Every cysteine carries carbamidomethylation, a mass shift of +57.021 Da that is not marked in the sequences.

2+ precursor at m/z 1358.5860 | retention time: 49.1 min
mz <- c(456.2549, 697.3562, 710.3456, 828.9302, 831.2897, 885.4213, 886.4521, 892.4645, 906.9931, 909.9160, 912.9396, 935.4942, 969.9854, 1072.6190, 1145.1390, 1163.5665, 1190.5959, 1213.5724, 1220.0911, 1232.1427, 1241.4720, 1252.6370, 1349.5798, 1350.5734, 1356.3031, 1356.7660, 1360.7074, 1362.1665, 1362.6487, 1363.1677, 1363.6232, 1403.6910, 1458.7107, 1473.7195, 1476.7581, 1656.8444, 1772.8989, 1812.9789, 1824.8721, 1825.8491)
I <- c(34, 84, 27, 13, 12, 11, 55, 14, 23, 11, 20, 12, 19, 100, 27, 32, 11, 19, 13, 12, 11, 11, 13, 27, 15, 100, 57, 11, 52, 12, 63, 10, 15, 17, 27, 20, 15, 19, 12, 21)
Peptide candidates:
1. DNWEDGNPGSWGTSPQYQPGSPPSR (about even)
Peak labels:
456.2549	y4
697.3562	y7
831.2897	b7
1213.5724	y11
1241.4720	b11-17
1349.5798	p-18^2
1458.7107	y14

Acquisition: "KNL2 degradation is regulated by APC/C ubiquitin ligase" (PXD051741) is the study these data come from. The origin of the sample is Arabidopsis thaliana. Experimental condition: extract: IgG bead affinity purification, in-gel tryptic digest. The digesting enzyme was trypsin. What were the spectra measured on? maXis.